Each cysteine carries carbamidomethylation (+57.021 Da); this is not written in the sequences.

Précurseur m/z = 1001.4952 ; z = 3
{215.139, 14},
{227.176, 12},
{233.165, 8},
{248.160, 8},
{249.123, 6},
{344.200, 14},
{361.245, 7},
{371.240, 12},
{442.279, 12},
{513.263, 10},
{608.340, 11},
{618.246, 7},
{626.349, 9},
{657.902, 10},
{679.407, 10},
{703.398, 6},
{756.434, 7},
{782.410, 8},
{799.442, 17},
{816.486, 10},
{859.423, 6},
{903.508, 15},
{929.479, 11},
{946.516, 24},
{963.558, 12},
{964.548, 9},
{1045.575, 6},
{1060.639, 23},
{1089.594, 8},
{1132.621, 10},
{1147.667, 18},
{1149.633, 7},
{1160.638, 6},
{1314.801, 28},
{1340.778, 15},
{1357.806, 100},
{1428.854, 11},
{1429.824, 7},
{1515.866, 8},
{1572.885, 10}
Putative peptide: ATDFMFDLKPEEFDLASVFGEK(+43.01)APVR (speculative, 35%)
Peak assignments:
mz,ion
371.240,y3
442.279,y4
782.410,y7-NH3
799.442,y7
929.479,y8-NH3
946.516,y8
1045.575,y9
1132.621,y10

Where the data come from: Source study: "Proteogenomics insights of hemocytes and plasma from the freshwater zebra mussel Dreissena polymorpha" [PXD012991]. The sample was prepared from Dreissena polymorpha. Peptides were generated by digestion with trypsin. Measured on Q Exactive.